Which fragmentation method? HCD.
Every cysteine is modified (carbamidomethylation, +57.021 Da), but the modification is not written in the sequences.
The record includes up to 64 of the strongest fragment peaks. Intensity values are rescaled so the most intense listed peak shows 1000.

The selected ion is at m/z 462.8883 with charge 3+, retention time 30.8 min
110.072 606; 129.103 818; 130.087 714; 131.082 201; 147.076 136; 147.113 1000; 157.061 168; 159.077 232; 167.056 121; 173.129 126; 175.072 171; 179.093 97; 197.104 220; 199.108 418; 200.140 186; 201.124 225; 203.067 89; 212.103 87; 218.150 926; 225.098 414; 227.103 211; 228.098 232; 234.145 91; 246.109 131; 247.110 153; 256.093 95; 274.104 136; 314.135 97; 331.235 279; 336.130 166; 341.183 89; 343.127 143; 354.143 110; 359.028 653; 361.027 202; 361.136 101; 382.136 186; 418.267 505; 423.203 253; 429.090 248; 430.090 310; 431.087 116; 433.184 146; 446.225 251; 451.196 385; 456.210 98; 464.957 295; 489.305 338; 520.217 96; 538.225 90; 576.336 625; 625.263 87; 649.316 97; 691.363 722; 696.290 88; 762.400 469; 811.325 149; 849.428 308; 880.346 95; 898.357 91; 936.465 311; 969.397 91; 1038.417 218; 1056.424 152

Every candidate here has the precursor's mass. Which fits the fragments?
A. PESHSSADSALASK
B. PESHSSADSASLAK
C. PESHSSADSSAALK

Candidate B, PESHSSADSASLAK. Ion matches (b and y): 18 for A, 20 for B and 17 for C.

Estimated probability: 99%
What each peak is:
immonium H	110.072
y1-H2O	129.103
y1-NH3	130.087
int(SA-CO)	131.082
int(SS-CO)	147.076
y1	147.113
int(SS-H2O)	157.061
int(SA)	159.077
int(SS)	175.072
int(SH-CO)	197.104
a2	199.108
y2-H2O	200.140
y2-NH3	201.124
int(DS)	203.067
y2	218.150
int(SH)	225.098
b2	227.103
int(SSA-H2O)	228.098
int(SSA)	246.109
int(SAD-H2O)	256.093
int(SAD)	274.104
b3	314.135
y3	331.235
int(ESH-H2O)	336.130
int(ESH)	354.143
int(SSAD)	361.136
y4	418.267
b4-H2O	433.184
b4	451.196
y5	489.305
b5-H2O	520.217
b5	538.225
y6	576.336
b6	625.263
y7	691.363
b7	696.290
y8	762.400
b8	811.325
y9	849.428
b9-H2O	880.346
b9	898.357
y10	936.465
b10	969.397
b11-H2O	1038.417
b11	1056.424